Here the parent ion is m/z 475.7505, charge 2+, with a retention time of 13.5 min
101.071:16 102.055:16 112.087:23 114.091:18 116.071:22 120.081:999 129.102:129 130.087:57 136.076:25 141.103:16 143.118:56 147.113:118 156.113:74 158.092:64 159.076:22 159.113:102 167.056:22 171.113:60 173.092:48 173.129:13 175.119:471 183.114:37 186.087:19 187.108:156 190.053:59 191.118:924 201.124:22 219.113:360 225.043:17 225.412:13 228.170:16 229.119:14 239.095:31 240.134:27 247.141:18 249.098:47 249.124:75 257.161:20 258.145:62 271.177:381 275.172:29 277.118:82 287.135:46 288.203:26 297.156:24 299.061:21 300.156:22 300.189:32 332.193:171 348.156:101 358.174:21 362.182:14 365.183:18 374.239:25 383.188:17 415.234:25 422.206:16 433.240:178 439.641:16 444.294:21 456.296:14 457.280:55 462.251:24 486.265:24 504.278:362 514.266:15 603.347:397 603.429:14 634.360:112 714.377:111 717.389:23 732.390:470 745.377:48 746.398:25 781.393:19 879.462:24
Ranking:
  AFEVATGQK (0.99)
Monoisotopic mass: 949.4869 Da
Mass error: -0.5 ppm
Intensity explained: 70%
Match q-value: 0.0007
Observed mass: 949.486 Da
Order not fixed by the main ion series: none
Annotation: 147.113 (y1) | 275.172 (y2) | 332.193 (y3) | 433.240 (y4) | 504.278 (y5) | 603.347 (y6) | 732.390 (y7) | 879.462 (y8) | 219.113 (b2) | 348.156 (b3) | 129.102 (y1-18) | 130.087 (y1-17) | 257.161 (y2-18) | 258.145 (y2-17) | 415.234 (y4-18) | 486.265 (y5-18) | 714.377 (y7-18) | 191.118 (a2) | 143.118 (internal VA-28) | 158.092 (internal GQ-28) | 159.076 (internal TG) | 171.113 (internal VA) | 173.092 (internal AT) | 186.087 (internal GQ) | 201.124 (internal EV-28) | 229.119 (internal EV) | 249.124 (internal FE-28) | 277.118 (internal FE) | 287.135 (internal TGQ) | 300.156 (internal EVA) | 358.174 (internal ATGQ) | 101.071 (Imm-Q) | 102.055 (Imm-E) | 120.081 (Imm-F)

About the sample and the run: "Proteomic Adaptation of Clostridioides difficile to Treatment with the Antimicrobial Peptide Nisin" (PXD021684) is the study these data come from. Organism: Clostridioides difficile 630. The study follows the proteome of Clostridioides difficile 630Δerm adapting to a sublethal dose of the antimicrobial peptide nisin. Cultures in three biological replicates were sampled before treatment and 90 and 180 min after nisin addition. Cytosolic and membrane-enriched fractions were analysed separately by gel-based LC-MS/MS. Experimental condition: strain: 630Δerm; genotype: wild type; material: cells; medium: brain heart infusion; treatment: none (control, before nisin); time: 0 min; extract: membrane fraction; method: Q Exactive, top10 DDA. enzyme=trypsin. The fragmentation method was HCD.